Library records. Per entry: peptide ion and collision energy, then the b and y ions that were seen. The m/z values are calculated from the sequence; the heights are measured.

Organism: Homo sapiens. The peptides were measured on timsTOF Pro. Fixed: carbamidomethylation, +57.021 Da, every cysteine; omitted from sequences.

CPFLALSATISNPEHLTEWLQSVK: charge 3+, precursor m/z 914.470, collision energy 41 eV
246.181 | 46 <y2>
258.091 | 54 <b2>
333.213 | 20 <y3>
405.159 | 96 <b3>
461.272 | 47 <y4>
518.243 | 41 <b4>
574.356 | 36 <y5>
589.280 | 100 <b5>
620.838 | 62 <y10++>
702.364 | 43 <b6>
733.886 | 43 <y12++>
760.435 | 62 <y6>
789.396 | 34 <b7>
834.423 | 23 <y14++>
860.433 | 10 <b8>
876.443 | 31 <b16++>
889.478 | 9 <y7>
890.965 | 28 <y15++>
941.489 | 40 <y16++>
977.007 | 42 <y17++>
990.525 | 31 <y8>
1020.523 | 72 <y18++>
1077.066 | 31 <y19++>
1084.528 | 34 <b19++>
1103.609 | 8 <y9>
1112.584 | 48 <y20++>
1141.070 | 35 <b20++>
1169.126 | 54 <y21++>
1205.099 | 43 <b21++>
1242.660 | 64 <y22++>
1291.187 | 18 <y23++>
1466.764 | 9 <y12>

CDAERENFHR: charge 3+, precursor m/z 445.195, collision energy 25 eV
230.127 | 25 <y3++>
276.065 | 24 <b2>
312.178 | 49 <y2>
347.102 | 10 <b3>
381.148 | 15 <b6++>
429.720 | 70 <y6++>
459.246 | 40 <y3>
494.241 | 18 <y7++>
529.760 | 100 <y8++>
573.289 | 15 <y4>
580.233 | 23 <b9++>
587.273 | 73 <y9++>
702.332 | 19 <y5>
761.288 | 10 <b6>
1022.400 | 12 <b8>

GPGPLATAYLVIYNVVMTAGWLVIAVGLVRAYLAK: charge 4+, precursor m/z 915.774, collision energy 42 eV
218.150 | 15 <y2>
331.234 | 47 <y3>
422.240 | 13 <b5>
493.277 | 27 <b6>
494.297 | 36 <y4>
495.808 | 13 <y9++>
565.334 | 12 <y5>
637.403 | 81 <y12++>
665.362 | 100 <b8>
721.436 | 57 <y6>
743.479 | 65 <y14++>
828.425 | 14 <b9>
836.519 | 56 <y15++>
865.030 | 64 <y16++>
900.548 | 63 <y17++>
941.509 | 49 <b10>
951.072 | 41 <y18++>
990.609 | 29 <y9>
1016.592 | 48 <y19++>
1040.578 | 13 <b11>
1066.127 | 47 <y20++>
1115.661 | 62 <y21++>
1153.662 | 55 <b12>
1160.715 | 65 <y11>
1254.214 | 30 <y23++>
1273.799 | 24 <y12>

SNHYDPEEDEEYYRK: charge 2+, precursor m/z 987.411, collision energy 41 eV
303.214 | 27 <y2>
339.141 | 36 <b3>
502.204 | 36 <b4>
617.231 | 100 <b5>
629.341 | 26 <y4>
758.383 | 6 <y5>
843.327 | 6 <b7>
887.426 | 5 <y6>
1087.396 | 23 <b9>
1131.495 | 34 <y8>
1357.591 | 22 <y10>
1472.618 | 29 <y11>
1508.545 | 6 <b12>

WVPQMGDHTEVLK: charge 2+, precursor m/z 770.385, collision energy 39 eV
260.197 | 83 <y2>
286.155 | 79 <b2>
359.265 | 80 <y3>
488.308 | 38 <y4>
511.266 | 57 <b4>
589.356 | 32 <y5>
726.414 | 100 <y6>
841.441 | 62 <y7>
898.463 | 59 <y8>
951.414 | 13 <b8>
1029.503 | 70 <y9>
1157.562 | 62 <y10>
1254.615 | 63 <y11>

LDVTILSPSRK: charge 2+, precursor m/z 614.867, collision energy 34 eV
229.118 | 19 <b2>
303.214 | 4 <y2>
328.187 | 10 <b3>
390.246 | 7 <y3>
429.234 | 32 <b4>
487.299 | 37 <y4>
542.318 | 24 <b5>
574.331 | 100 <y5>
655.403 | 7 <b6>
687.415 | 61 <y6>
800.499 | 20 <y7>
901.547 | 34 <y8>
1000.615 | 9 <y9>
1115.642 | 11 <y10>

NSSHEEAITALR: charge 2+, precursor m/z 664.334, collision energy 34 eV
359.240 | 58 <y3>
426.173 | 29 <b4>
460.288 | 65 <y4>
555.216 | 42 <b5>
573.372 | 100 <y5>
644.409 | 46 <y6>
684.258 | 23 <b6>
755.295 | 99 <b7>
773.452 | 61 <y7>
868.380 | 37 <b8>
902.494 | 45 <y8>
1039.553 | 32 <y9>
1040.464 | 27 <b10>

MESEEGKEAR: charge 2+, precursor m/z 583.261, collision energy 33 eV
246.156 | 97 <y2>
348.122 | 70 <b3>
375.199 | 87 <y3>
477.165 | 41 <b4>
503.294 | 43 <y4>
560.315 | 100 <y5>
689.358 | 62 <y6>
818.400 | 67 <y7>
905.432 | 78 <y8>
920.367 | 65 <b8>
1034.475 | 40 <y9>

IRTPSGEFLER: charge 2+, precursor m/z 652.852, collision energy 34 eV
270.192 | 100 <b2>
304.162 | 28 <y2>
371.240 | 71 <b3>
417.246 | 54 <y3>
555.325 | 28 <b5>
564.314 | 69 <y4>
612.346 | 82 <b6>
693.357 | 58 <y5>
741.389 | 29 <b7>
750.378 | 44 <y6>
837.410 | 52 <y7>
888.457 | 42 <b8>
934.463 | 45 <y8>
1035.510 | 22 <y9>
1130.584 | 24 <b10>

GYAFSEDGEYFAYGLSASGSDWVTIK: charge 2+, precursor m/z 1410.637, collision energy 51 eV
292.129 | 12 <b3>
361.245 | 100 <y3>
439.198 | 67 <b4>
460.313 | 71 <y4>
526.230 | 47 <b5>
646.392 | 18 <y5>
655.272 | 14 <b6>
761.419 | 16 <y6>
827.321 | 81 <b8>
905.473 | 28 <y8>
956.363 | 17 <b9>
992.505 | 61 <y9>
1150.574 | 55 <y11>
1266.495 | 36 <b11>
1320.679 | 12 <y13>
1337.532 | 12 <b12>

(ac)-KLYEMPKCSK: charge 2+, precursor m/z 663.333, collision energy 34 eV
394.175 | 25 <y3>
447.260 | 54 <b3>
522.270 | 22 <y4>
576.303 | 100 <b4>
619.323 | 48 <y5>
750.364 | 24 <y6>
804.396 | 65 <b6>
879.406 | 58 <y7>
932.491 | 61 <b7>
1179.554 | 21 <b9>

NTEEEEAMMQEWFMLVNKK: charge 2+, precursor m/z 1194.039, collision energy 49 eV
474.183 | 34 <b4>
488.319 | 81 <y4>
601.403 | 19 <y5>
603.226 | 76 <b5>
732.444 | 66 <y6>
803.305 | 84 <b7>
1065.386 | 85 <b9>
1065.591 | 37 <y8>
1194.634 | 100 <y9>
1322.488 | 77 <b11>
1322.693 | 18 <y10>

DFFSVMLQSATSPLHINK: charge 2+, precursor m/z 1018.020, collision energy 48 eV
263.103 | 73 <b2>
374.240 | 36 <y3>
410.171 | 33 <b3>
497.203 | 83 <b4>
511.299 | 24 <y4>
596.271 | 100 <b5>
721.436 | 64 <y6>
727.312 | 32 <b6>
840.396 | 12 <b7>
909.515 | 62 <y8>
980.552 | 51 <y9>
1067.584 | 12 <y10>
1126.524 | 28 <b10>
1195.643 | 42 <y11>
1227.571 | 58 <b11>
1308.727 | 56 <y12>
1661.799 | 11 <b15>